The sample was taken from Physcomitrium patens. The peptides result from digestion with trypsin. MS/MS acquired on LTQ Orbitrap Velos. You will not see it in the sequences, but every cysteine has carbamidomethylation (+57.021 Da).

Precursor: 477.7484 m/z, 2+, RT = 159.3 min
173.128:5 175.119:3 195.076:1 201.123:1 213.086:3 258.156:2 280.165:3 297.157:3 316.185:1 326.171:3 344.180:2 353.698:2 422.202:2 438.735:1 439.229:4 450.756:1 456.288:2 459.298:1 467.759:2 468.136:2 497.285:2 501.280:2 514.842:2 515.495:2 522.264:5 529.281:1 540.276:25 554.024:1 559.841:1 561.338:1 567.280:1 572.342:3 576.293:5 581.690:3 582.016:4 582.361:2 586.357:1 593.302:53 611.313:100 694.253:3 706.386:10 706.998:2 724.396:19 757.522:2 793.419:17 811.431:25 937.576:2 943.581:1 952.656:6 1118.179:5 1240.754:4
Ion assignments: {"173.13": "internal SI-CO", "175.12": "y1", "201.12": "internal SI", "213.09": "b2-H2O", "258.16": "y2-H2O", "297.16": "y5-H2O++", "316.19": "a3", "326.17": "b3-H2O", "344.18": "b3", "353.70": "y6-H2O++", "422.20": "y3-NH3", "439.23": "y3", "522.26": "y4-H2O", "540.28": "y4", "593.30": "y5-H2O", "611.31": "y5", "706.39": "y6-H2O", "724.40": "y6", "793.42": "y7-H2O", "811.43": "y7"}
Ranked matches:
- [+42.0106]-TSIATYTR (confidence 99%)
Molecular formula: C41H67N11O15 | Monoisotopic mass: 953.4818 Da | Mass error: +0.5 ppm | Explained intensity: 80% | Bonds covered: 6 of 7 | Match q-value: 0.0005 | Source protein: Uracil-DNA glycosylase-like domain-containing protein (LOC112292826, A9TGD8) | Residues: 2-9 | Organism: Physcomitrium patens | Neutral mass: 953.482 Da